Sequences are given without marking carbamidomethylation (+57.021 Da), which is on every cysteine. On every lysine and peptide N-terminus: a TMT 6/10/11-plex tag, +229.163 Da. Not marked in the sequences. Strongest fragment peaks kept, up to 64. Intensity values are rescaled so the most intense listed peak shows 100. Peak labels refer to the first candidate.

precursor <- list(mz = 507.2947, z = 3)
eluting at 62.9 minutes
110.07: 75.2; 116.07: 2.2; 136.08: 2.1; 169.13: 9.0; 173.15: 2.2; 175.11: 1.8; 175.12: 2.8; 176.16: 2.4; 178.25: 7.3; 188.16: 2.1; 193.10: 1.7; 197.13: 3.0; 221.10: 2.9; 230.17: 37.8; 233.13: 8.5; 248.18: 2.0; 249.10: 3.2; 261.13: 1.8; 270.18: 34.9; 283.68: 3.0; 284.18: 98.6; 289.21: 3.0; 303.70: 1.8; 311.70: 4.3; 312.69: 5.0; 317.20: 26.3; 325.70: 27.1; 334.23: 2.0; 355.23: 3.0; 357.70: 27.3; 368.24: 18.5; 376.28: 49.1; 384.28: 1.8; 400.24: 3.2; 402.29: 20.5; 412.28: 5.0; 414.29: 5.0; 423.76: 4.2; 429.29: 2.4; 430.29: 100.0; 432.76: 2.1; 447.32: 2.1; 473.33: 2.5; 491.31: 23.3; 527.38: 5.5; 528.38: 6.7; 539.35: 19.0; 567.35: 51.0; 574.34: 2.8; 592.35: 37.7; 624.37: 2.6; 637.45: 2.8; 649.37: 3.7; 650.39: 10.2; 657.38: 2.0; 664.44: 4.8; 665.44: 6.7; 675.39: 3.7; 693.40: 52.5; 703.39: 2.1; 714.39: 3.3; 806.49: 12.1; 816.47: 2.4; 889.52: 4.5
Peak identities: {"y1 +K": 376.28, "y2 +D": 491.31, "y3 +T": 592.35, "y4 +T": 693.40, "y5 +I": 806.49, "b1 +S": 317.20, "b2 +L": 430.29, "b3 +H": 567.35, "b3²⁺": 284.18, "b4 +M[Oxidation]": 714.39, "b4²⁺": 357.70, "y3-H2O": 574.34, "y4-H2O": 675.39, "y6-CH4SO": 889.52, "b2-H2O": 412.28, "b4-CH4SO": 650.39, "a1": 289.21, "a2": 402.29, "a3": 539.35, "internal M[Oxidation]I-CO": 233.13, "internal M[Oxidation]I": 261.13, "imm H": 110.07, "whole tag": 230.17}
Best hit: SLHM[Oxidation]ITTDK (0.99)
Molecular formula: C60[13C]8H116N14[15N]2O20S | Theoretical neutral mass: 1518.8482 Da | Precursor error: +9.3 ppm | Intensity explained: 76% | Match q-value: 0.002 | Source protein: Putative RNA methylase (Dhaf_3242, B8G1K8) | Protein's organism: Desulfitobacterium hafniense | Measured neutral mass: 1518.862 Da | Order not fixed by the main ion series: none

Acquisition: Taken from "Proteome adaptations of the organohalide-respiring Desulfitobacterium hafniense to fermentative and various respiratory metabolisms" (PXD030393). The biological material was derived from Desulfitobacterium hafniense DCB-2. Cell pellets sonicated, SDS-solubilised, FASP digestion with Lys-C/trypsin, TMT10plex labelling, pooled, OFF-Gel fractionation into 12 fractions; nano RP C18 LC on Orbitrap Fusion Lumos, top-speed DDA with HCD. Sample conditions: strain: DCB-2; material: cells; extract: OFF-Gel peptide fraction; fraction: 09. The protease used was trypsin. Fragmentation by HCD; spectra measured on Orbitrap Fusion Lumos.